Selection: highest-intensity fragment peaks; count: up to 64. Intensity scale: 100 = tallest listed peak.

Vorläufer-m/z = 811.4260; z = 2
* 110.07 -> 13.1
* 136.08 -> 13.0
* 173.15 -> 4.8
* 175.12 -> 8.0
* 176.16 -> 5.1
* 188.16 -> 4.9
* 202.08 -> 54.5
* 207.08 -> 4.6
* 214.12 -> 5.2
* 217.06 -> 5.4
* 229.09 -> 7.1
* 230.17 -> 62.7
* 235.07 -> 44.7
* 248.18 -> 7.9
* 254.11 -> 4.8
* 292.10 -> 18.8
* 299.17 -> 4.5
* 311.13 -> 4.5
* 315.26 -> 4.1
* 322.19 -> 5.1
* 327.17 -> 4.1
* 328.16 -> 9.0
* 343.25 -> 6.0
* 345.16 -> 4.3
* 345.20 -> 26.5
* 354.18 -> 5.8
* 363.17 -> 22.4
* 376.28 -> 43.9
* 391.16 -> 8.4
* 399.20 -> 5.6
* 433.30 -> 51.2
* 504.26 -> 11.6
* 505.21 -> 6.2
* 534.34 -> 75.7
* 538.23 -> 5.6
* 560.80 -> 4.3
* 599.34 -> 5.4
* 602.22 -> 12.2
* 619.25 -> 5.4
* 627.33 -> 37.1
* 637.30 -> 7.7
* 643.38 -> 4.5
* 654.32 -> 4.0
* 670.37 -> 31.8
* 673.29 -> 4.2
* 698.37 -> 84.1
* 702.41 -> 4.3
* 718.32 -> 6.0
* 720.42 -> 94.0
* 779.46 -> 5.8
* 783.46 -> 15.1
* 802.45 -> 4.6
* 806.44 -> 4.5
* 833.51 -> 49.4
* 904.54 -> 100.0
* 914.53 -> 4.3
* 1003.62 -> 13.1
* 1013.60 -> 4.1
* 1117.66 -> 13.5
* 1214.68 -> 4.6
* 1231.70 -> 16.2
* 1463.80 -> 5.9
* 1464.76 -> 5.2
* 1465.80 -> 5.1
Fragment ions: 207.08 = a2 | 214.12 = int(VN) | 217.06 = b2-H2O | 229.09 = int(NN) | 230.17 = whole tag | 235.07 = b2 | 292.10 = b3 | 327.17 = b4-CH4SO | 328.16 = int(VNN) | 345.16 = int(WTG) | 363.17 = a4 | 376.28 = y1 | 391.16 = b4 | 399.20 = int(NNVA) | 433.30 = y2 | 505.21 = b5 | 534.34 = y3 | 602.22 = b6-NH3 | 619.25 = b6 | 654.32 = b7-CH4SO | 702.41 = y4-H2O | 718.32 = b7 | 720.42 = y4 | 833.51 = y5 | 904.54 = y6 | 1003.62 = y7 | 1117.66 = y8 | 1214.68 = y9-NH3 | 1231.70 = y9
Candidate: M(ox)SGVNNVALWTGK(tmt), high, 90%
Mods: oxidation on M1 and a TMT 6/10/11-plex tag on K13; Theoretical neutral mass: 1620.8497 Da; Mass error: -7.5 ppm; Bond coverage: 11 of 12; Neutral mass: 1620.837 Da; Order taken from the database: M1-S2

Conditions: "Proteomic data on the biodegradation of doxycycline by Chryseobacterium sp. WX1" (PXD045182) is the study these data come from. organism=Chryseobacterium sp. P567. Sample conditions: strain: WX1; material: cells; time: 24 h; medium: doxycycline degradation medium. Digestion was done with trypsin. The instrument in this experiment was Orbitrap Exploris 480; ions were fragmented by HCD.